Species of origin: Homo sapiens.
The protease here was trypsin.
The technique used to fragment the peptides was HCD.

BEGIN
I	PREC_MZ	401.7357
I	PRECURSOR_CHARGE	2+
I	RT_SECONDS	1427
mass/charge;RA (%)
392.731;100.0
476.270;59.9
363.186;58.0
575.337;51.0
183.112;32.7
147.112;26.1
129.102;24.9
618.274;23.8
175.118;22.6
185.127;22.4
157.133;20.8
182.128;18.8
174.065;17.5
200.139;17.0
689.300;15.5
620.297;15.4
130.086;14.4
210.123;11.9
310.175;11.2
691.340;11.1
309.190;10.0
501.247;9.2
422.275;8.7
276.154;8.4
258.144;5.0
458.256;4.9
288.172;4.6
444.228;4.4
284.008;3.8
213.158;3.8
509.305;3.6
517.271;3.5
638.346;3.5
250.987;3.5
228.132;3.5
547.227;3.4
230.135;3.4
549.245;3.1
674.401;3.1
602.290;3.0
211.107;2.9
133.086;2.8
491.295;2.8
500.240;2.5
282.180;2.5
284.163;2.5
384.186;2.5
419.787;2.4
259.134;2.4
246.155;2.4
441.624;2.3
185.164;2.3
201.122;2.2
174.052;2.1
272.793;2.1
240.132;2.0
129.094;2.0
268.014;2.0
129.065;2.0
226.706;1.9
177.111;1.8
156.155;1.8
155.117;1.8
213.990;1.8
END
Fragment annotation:
  147.112 y1 +K
  276.154 y2 +E
  363.186 y3 +S
  476.270 y4 +L
  575.337 y5 +V
  288.172 y5++
  674.401 y6 +V
  228.132 b2 +QV
  129.102 y1-H2O
  130.086 y1-NH3
  258.144 y2-H2O
  458.256 y4-H2O
  210.123 b2-H2O
  211.107 b2-NH3
  309.190 b3-H2O
  310.175 b3-NH3
  422.275 b4-H2O
  509.305 b5-H2O
  638.346 b6-H2O
  200.139 a2
  392.731 parent-H2O++
  183.112 internal-LS-H2O
  185.164 internal-VL-CO
  201.122 internal-LS
  213.158 internal-VL
Proposed peptides:
1. QVVLSEK - 99%
Formula: C35H63N9O12
Backbone bonds with an ion: 6 of 6
From protein: Thioredoxin domain-containing protein 3 (NME8, Q8N427)
Taxon: Homo sapiens
Measured neutral mass: 801.457 Da
Stretches of unproven order: none